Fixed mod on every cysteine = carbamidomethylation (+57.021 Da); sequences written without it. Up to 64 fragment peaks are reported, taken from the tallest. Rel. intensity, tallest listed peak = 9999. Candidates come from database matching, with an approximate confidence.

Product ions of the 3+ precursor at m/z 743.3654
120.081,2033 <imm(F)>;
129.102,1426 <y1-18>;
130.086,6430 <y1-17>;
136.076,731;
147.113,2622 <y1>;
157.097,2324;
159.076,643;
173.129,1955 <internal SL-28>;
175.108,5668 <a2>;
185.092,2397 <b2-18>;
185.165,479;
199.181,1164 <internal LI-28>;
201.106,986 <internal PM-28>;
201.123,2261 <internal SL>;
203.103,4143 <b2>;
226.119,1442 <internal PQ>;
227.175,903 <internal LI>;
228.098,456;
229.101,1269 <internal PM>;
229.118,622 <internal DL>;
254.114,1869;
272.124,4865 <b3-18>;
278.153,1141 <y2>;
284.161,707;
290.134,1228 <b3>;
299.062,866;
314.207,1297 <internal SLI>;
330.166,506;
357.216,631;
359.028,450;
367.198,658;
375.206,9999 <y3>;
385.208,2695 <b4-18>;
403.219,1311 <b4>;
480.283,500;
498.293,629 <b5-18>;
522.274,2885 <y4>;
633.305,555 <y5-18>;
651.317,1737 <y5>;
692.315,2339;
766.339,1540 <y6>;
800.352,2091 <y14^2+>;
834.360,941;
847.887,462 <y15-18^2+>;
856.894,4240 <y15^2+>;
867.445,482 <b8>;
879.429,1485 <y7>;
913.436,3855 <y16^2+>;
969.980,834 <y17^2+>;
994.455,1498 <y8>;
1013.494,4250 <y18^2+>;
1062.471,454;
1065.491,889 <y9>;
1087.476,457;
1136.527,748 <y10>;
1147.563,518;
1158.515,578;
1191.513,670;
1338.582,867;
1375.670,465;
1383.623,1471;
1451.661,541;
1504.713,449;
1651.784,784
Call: TTSLILDTPQAADLDEFPMK plus a sodium ion in place of a proton (+21.982 Da), site not determined (confidence 90%)
Protein match: Inactive protein-arginine deiminase type-6 (PADI6, Q6TGC4)
Taxon: Homo sapiens
Neutral mass: 2227.074 Da

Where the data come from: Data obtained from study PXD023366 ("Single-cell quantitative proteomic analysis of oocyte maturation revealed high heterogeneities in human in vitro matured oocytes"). Sampled organism(s): Homo sapiens. Single oocytes lysed in RapiGest, reduced with DTT, alkylated with iodoacetamide, digested with trypsin, desalted on StageTips; label-free LC-MS/MS on a Q Exactive HF. Conditions of this sample: material: oocyte (single cell); time: germinal vesicle stage; treatment: none (immature). Digestion enzyme: trypsin. How were the spectra acquired? On Q Exactive HF, using HCD.